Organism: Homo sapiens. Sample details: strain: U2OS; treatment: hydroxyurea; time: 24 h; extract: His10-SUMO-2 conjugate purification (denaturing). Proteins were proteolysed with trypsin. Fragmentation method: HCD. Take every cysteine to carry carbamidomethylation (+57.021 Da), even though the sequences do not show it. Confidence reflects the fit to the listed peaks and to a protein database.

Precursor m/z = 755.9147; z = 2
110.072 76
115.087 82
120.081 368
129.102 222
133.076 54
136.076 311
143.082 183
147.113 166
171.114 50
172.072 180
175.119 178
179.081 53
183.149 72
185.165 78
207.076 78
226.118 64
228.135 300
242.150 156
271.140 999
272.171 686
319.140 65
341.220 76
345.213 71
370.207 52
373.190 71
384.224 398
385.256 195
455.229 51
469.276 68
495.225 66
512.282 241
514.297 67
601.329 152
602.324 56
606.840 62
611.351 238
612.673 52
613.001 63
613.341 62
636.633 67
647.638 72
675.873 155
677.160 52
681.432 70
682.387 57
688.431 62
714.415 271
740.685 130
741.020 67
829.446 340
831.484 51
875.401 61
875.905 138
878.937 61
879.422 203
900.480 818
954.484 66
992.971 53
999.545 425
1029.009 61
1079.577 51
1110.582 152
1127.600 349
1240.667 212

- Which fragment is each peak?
  a1	115.087
b1	143.082
int(VA)	171.114
y1	175.119
int(QV)	228.135
int(QI)	242.150
b2	271.140
y2	272.171
int(IQV)	341.220
int(QIQ)	370.207
b3	384.224
y3	385.256
int(QIQV)	469.276
b4	512.282
y4	514.297
y5	601.329
b5	611.351
y12-18^2+	675.873
b6	682.387
y6	714.415
y7	829.446
y8	900.480
y9	999.545
y10-17	1110.582
y10	1127.600

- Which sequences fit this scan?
  1) [+43.0058]-VQIQVADLSEIPR - 99%

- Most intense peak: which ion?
  At m/z 271.140 the ion is b2, which denotes the first 2 residues (VQ), charge 1+.

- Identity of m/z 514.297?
  The peak at m/z 514.297 is assigned to y4, which represents the last 4 residues (EIPR), charge 1+.

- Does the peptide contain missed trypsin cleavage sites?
  No missed sites.

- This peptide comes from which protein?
  Histone-lysine N-methyltransferase NSD3 (NSD3, Q9BZ95), residues 1085 to 1097.